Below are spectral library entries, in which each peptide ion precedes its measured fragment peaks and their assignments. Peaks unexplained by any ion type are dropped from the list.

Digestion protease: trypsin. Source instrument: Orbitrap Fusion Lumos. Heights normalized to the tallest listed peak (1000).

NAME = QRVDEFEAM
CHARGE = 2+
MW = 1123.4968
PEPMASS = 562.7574
m/e;Abund;label
120.08;582;imm(F)
150.06;790;y1
221.10;416;y2
249.12;64;internal-EF-CO
277.12;106;internal-EF
499.26;219;b4
611.28;66;b5-NH3
628.31;497;b5
747.38;112;a6
758.36;64;b6-NH3
775.38;438;b6
876.42;307;a7
886.41;102;b7-H2O
887.40;121;b7-NH3
904.42;1000;b7
947.46;191;a8
975.45;290;b8
Confidence in the match: 0.99

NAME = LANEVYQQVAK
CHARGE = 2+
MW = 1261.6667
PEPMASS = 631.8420
m/e;Abund;label
129.10;445;y1-H2O
130.09;125;y1-NH3
136.08;551;imm(Y)
147.11;316;y1
157.13;501;a2
185.13;277;b2
200.14;85;y2-H2O
201.12;169;y2-NH3
218.15;183;y2
299.17;215;b3
317.22;130;y3
343.16;165;internal-NEV
420.19;207;internal-YQQ
428.22;106;b4
445.28;106;y4
519.26;189;internal-VYQQ
573.34;109;y5
736.40;1000;y6
835.47;531;y7
964.51;312;y8
1078.55;345;y9
1149.59;269;y10
Confidence in the match: 0.99

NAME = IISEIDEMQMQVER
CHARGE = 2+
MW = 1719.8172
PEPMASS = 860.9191
m/e;Abund;label
173.13;177;internal-IS-CO
175.12;224;y1
199.18;562;a2
201.12;157;internal-IS
217.08;201;internal-SE
227.18;384;b2
314.21;215;b3
921.43;417;y7
1050.47;383;y8
1165.50;917;y9
1278.58;563;y10
1494.65;1000;y12
Confidence in the match: 0.99